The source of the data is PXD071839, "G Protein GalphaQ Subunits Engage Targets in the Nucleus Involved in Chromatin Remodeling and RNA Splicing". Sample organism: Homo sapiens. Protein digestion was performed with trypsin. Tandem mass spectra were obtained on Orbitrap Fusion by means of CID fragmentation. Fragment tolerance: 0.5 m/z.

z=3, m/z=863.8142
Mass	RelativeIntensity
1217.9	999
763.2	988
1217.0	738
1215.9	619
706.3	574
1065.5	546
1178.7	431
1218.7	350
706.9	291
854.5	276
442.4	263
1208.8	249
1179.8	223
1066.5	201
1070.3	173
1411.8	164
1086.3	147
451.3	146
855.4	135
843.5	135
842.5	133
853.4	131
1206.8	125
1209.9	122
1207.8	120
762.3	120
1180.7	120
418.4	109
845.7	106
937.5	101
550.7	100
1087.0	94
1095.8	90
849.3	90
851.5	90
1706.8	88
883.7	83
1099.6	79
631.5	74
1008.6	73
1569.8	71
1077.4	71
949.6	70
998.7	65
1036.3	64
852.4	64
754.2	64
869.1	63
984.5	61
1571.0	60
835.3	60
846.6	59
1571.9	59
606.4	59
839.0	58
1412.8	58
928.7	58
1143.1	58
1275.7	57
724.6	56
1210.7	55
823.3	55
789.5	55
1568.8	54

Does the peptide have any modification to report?
Yes. Modification entry: a TMTpro tag on the N-terminus, carbamidomethylation on C5, a TMTpro tag on K14 and a TMTpro tag on K15.

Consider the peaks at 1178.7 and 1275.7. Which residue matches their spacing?
The spacing of 97.0 matches proline (P), whose residue mass is 97.1.

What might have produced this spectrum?
[TMTpro]-LTSSC[Carbamidomethyl]PDLPSQTDK[TMTpro]K[TMTpro] 0.99

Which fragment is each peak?
418.4 [b1], 442.4 [y2^2], 451.3 [y1], 550.7 [y4^2], 606.4 [b3], 706.3 [y7^2], 754.2 [y8-H2O^2], 763.2 [y8^2], 853.4 [b5], 869.1 [y10^2], 883.7 [y2], 998.7 [y3], 1036.3 [y13^2], 1065.5 [b7], 1066.5 [b7+i], 1070.3 [b14^2], 1087.0 [y14^2], 1099.6 [y4], 1178.7 [b8], 1179.8 [b8+i], 1275.7 [b9], 1411.8 [y7], 1412.8 [y7+i], 1706.8 [b13]

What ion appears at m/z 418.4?
You are looking at b1 at m/z 418.4, which corresponds to the first residue (L), charge 1+.

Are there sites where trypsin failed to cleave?
missed=1; after K14.